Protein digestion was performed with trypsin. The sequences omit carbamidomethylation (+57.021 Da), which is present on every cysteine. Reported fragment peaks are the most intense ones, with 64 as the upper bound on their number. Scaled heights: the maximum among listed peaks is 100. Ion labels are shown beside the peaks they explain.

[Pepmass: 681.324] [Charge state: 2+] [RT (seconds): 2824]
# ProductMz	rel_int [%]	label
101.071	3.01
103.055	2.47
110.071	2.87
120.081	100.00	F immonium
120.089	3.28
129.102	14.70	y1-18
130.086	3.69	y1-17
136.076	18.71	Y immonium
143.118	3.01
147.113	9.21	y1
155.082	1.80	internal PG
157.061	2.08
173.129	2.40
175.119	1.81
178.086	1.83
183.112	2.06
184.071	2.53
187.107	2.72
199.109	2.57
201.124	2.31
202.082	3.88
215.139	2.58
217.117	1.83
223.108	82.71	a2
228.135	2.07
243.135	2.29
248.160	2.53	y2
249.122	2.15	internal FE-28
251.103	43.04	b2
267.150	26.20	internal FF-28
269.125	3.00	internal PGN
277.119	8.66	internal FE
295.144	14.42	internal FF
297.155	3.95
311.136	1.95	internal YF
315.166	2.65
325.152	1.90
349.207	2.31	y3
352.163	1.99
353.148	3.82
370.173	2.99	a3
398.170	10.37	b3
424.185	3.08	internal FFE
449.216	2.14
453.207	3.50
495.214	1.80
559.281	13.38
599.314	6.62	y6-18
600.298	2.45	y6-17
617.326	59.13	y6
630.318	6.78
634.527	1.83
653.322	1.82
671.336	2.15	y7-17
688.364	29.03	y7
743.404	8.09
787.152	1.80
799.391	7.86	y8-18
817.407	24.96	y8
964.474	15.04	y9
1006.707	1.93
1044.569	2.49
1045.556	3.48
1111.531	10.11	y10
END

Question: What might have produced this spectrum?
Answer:
- SYFFEAPGNTTK (99%)
Probable second peptide in the scan: NSITSILAPNGSGK (2+, m/z 679.87): 202.082 is b2, 315.166 is b3, 559.281 is y6, 630.318 is y7, 743.404 is y8, 1044.569 is y11